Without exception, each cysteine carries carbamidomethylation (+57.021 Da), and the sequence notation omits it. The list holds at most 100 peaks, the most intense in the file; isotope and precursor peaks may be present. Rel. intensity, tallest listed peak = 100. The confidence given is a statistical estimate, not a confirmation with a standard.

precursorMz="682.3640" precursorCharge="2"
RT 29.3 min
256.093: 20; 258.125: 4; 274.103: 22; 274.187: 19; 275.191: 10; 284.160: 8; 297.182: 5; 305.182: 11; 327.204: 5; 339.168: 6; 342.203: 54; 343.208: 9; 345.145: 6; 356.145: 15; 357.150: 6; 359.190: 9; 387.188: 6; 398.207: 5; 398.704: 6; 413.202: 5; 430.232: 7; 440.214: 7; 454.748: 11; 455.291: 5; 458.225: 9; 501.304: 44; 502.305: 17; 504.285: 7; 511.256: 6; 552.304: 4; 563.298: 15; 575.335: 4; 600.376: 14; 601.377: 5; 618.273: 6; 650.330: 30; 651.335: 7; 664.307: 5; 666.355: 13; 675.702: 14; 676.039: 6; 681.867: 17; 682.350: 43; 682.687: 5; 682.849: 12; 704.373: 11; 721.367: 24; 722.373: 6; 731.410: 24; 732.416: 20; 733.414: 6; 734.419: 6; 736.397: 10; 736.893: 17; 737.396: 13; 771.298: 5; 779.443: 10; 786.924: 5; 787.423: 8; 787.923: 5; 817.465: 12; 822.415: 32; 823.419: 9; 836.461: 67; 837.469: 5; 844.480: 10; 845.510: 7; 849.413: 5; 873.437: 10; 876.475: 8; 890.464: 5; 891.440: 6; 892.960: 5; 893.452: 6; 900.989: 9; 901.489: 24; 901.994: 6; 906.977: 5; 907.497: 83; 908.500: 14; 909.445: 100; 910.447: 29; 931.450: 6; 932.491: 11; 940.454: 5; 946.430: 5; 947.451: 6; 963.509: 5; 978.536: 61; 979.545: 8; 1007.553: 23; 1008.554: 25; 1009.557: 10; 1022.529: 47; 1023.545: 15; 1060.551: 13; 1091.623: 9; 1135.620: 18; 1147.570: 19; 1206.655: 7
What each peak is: 342.20 [b3], 343.21 [b3 isotope], 455.29 [b4], 563.30 [y5], 650.33 [y6], 651.34 [y6 isotope], 721.37 [y7], 722.37 [y7 isotope], 822.42 [y8], 823.42 [y8 isotope], 891.44 [y9-H2O], 909.45 [y9], 910.45 [y9 isotope], 1022.53 [y10], 1135.62 [y11]
Proposed peptide: DILLSTASGMSIR (confidence 99%)
Molecular formula: C57H102N16O20S
Mass error: -3.1 ppm
Source protein: DNA gyrase subunit A (gyrA, Q1DE91)
Location: 724-736
Precursor neutral mass: 1362.713 Da
Likely co-fragmented peptide: AFSGADIEAVMVR [z=2] - 274.19 [y2], 575.34 [y5], 704.37 [y6], 817.47 [y7], 932.49 [y8], 1060.55 [y10]

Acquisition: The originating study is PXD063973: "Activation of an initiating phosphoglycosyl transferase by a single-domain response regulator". Sample: Myxococcus xanthus DK 1622. Sample details: strain: DK1622 background; material: cells. Proteins were proteolysed with trypsin. The peptide ions were fragmented by HCD; the mass spectrometer was Orbitrap Exploris 480.